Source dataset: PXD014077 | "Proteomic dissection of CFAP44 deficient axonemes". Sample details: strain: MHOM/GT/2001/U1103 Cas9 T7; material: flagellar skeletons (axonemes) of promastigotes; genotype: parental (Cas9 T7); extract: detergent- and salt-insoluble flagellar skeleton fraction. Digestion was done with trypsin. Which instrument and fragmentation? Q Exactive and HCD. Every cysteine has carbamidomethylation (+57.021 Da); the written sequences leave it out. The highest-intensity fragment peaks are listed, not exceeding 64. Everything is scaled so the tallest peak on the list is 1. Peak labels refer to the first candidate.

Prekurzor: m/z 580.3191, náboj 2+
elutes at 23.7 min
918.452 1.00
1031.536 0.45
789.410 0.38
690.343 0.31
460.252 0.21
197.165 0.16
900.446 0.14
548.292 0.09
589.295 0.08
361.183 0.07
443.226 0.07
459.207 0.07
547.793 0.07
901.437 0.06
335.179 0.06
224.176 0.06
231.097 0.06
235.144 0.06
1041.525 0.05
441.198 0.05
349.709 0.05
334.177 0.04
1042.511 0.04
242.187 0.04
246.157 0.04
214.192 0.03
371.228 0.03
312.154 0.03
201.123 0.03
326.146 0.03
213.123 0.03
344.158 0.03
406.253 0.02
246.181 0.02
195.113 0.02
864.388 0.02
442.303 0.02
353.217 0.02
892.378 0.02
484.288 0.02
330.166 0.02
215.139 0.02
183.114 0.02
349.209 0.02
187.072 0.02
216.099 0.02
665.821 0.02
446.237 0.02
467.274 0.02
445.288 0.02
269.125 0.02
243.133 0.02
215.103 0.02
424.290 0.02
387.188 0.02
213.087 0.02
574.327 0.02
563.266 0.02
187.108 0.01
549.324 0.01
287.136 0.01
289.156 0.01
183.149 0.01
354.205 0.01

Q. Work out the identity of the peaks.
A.
183.114  internal VT-H2O
187.072  internal GE
201.123  internal VT
213.087  internal TE-H2O
214.192  a2
215.139  internal IE-CO
224.176  b2-H2O
231.097  internal TE
242.187  b2
243.133  internal IE
287.136  y2-NH3
312.154  internal EVT-H2O
330.166  internal EVT
344.158  y3-NH3
353.217  b3-H2O
354.205  b3-NH3
361.183  y3
371.228  b3
387.188  internal TEVG
443.226  y4-NH3
459.207  internal EVTE
460.252  y4
589.295  y5
690.343  y6
789.410  y7
900.446  y8-H2O
918.452  y8
1031.536  y9

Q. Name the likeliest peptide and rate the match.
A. KIEVTEVGER (0.99)